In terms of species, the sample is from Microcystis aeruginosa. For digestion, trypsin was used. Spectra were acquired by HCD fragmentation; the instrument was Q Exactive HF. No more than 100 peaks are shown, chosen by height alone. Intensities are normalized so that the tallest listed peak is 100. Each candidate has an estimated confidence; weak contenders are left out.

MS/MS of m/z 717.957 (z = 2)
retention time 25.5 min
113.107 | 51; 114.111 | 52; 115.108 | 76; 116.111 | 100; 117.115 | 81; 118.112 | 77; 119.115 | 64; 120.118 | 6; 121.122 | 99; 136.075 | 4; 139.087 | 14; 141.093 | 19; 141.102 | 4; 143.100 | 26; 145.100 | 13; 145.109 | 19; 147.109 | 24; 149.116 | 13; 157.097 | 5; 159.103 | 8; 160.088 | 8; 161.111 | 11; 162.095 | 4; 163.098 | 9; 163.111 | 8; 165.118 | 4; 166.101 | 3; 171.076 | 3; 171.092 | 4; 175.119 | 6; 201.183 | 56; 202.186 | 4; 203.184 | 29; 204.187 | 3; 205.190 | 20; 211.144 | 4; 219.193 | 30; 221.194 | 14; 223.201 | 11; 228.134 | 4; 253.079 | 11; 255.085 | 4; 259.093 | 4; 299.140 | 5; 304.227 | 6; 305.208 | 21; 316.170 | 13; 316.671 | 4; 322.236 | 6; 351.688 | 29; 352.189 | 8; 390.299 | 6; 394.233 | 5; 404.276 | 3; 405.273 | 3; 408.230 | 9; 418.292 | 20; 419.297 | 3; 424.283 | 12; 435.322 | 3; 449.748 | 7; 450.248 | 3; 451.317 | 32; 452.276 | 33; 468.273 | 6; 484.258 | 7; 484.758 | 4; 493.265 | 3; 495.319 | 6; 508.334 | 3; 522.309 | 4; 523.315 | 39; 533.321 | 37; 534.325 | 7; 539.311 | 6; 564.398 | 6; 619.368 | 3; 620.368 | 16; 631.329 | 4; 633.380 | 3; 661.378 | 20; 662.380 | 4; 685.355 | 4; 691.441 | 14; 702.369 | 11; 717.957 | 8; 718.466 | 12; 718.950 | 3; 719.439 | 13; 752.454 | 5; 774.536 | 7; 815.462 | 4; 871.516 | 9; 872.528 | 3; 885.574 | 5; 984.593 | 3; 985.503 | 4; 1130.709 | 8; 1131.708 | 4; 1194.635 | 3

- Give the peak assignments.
  reporter ion 113.107
reporter ion 114.111
reporter ion 115.108
reporter ion 116.111
reporter ion 117.115
reporter ion 118.112
reporter ion 119.115
reporter ion 120.118
reporter ion 121.122
tag ion 305.208
a1 390.299
b1 418.292
b1 M+1 419.297
y1 451.317
b2 533.321
b2 M+1 534.325
y2 564.398
a3 633.380
b3 661.378
b3 M+1 662.380
p^2 717.957
y4 774.536
b5 871.516
y5-NH3 885.574
b6 984.593

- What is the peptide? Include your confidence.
  [iTRAQ8plex]-LDQPLIK[iTRAQ8plex]
Certainty: secure